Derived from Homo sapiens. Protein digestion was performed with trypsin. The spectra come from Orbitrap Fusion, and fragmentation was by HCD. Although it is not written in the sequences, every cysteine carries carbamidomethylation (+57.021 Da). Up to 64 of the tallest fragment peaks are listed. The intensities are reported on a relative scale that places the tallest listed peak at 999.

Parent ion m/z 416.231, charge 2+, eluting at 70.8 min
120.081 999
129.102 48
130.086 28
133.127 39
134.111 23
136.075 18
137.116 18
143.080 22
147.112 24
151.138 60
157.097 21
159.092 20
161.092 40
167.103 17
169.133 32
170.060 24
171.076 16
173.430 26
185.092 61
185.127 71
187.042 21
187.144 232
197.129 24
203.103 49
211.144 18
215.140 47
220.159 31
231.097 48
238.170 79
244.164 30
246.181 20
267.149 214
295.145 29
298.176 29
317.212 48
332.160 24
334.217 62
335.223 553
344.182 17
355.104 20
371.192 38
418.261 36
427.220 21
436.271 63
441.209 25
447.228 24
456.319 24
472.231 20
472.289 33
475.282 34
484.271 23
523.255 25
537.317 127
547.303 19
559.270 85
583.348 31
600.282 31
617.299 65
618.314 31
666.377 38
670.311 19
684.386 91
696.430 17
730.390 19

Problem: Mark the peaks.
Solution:
120.08 → F immonium
133.13 → y1-H2O
134.11 → y1-NH3
151.14 → y1
157.10 → internal PS-CO
185.09 → internal PS
203.10 → internal TT
220.16 → y2-H2O
238.17 → y2
267.15 → a2
295.15 → b2
317.21 → y3-H2O
335.22 → y3
418.26 → y4-H2O
436.27 → y4
537.32 → y5
666.38 → y6-H2O
684.39 → y6

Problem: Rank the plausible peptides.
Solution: FFTTPSK[Label:2H(4)] [0.99]

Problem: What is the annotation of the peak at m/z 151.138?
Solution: Ion y1 is the peak at m/z 151.138: the last residue (K), charge 1+.

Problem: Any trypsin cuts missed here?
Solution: Zero.

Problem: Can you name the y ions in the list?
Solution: y1, y2, y3, y4, y5 and y6.